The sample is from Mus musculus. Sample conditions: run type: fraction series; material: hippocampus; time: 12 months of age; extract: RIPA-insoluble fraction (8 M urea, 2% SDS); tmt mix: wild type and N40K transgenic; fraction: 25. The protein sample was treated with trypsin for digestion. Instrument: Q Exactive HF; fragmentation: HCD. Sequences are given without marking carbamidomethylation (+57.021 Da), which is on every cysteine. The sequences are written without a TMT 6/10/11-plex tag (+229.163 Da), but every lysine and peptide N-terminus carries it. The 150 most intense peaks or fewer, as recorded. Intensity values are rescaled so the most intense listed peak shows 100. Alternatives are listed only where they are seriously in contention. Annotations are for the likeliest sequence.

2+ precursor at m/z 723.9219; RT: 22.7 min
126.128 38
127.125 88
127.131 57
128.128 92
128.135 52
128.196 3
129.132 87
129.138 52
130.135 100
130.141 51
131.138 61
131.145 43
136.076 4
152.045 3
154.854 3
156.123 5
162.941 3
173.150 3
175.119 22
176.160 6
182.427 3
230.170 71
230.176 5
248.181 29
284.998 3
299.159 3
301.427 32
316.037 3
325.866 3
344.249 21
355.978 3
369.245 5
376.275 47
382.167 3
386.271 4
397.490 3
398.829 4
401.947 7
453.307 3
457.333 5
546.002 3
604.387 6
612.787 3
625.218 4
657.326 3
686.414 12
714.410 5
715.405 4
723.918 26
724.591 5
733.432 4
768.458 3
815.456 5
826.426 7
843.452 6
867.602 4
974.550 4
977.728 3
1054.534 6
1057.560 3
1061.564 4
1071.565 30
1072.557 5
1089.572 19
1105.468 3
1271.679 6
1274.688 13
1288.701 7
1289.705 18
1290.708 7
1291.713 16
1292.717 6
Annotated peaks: y1 = 376.275, y3 = 604.387, y4 = 733.432, y7 = 1061.564, b1 = 386.271, b4 = 714.410, b5 = 843.452, b7 = 1071.565, b5-NH3 = 826.426, b7-NH3 = 1054.534, a4 = 686.414, a5 = 815.456, precursor++ = 723.918, tag ion = 230.170, reporter = 126.128, reporter = 127.125, reporter = 127.131, reporter = 128.128, reporter = 128.135, reporter = 129.132, reporter = 129.138, reporter = 130.135, reporter = 130.141, reporter = 131.138, reporter = 131.145
Top candidate: RAQEELDK [90%]
Molecular formula: C56[13C]8H109N15[15N]2O20
Calculated mass: 1445.8244 Da
Explained intensity: 74%
From protein: Brain-enriched guanylate kinase-associated protein (Begain, Q68EF6)
Taxon: Mus musculus
Order taken from the database: A2-E4, L6-D7